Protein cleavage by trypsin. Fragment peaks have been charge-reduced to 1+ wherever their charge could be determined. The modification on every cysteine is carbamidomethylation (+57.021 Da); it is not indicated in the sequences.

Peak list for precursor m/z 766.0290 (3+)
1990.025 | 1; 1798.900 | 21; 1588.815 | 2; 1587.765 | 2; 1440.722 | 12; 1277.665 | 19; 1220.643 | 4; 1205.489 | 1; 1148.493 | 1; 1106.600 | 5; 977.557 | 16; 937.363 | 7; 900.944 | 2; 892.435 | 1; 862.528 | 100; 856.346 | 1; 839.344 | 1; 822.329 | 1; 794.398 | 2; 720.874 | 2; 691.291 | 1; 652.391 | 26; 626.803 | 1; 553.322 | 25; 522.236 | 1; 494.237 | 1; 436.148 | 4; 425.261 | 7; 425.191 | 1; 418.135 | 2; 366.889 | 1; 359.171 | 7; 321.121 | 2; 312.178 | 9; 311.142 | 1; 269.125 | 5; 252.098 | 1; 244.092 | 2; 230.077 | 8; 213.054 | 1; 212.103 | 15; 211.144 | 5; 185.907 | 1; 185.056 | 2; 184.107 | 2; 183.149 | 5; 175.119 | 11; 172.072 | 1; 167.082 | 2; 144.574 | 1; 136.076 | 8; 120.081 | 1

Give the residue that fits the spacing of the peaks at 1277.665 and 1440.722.
The gap equals 163.057 and corresponds to tyrosine (Y), which has a residue mass of 163.063.

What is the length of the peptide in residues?
Residues: 20.

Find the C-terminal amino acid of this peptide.
The residue is arginine (R).

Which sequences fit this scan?
DNGPNPNFYGNEDPLVQIHR [99%]

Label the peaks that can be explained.
175.119 y1 +R, 312.178 y2 +H, 425.261 y3 +I, 553.322 y4 +Q, 652.391 y5 +V, 862.528 y7 +PL, 977.557 y8 +D, 1106.600 y9 +E, 1220.643 y10 +N, 1277.665 y11 +G, 1440.722 y12 +Y, 720.874 y12^2+, 1587.765 y13 +F, 794.398 y13^2+, 1798.900 y15 +PN, 230.077 b2 +DN, 856.346 b8, 213.054 b2-NH3, 691.291 b7-H2O, 839.344 b8-NH3, 172.072 int(NG), 183.149 int(PL-CO), 184.107 int(PN-CO), 211.144 int(PL), 212.103 int(PN), 244.092 int(NE), 269.125 int(NGP), 311.142 int(FY), 359.171 int(PNF), 522.236 int(PNFY), 120.081 Imm-F, 136.076 Imm-Y

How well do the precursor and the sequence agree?
Compared with the calculated m/z (766.0296), the error amounts to -0.7 ppm.

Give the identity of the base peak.
m/z: 862.528 | Ion: y7 | Description: the last 7 residues (PLVQIHR), charge 1+

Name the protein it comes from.
Formin-like protein 14 (LOC113500858, A0A7E5WA77, Trichoplusia ni), residues 98 to 117.

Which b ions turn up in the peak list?
b2 and b8.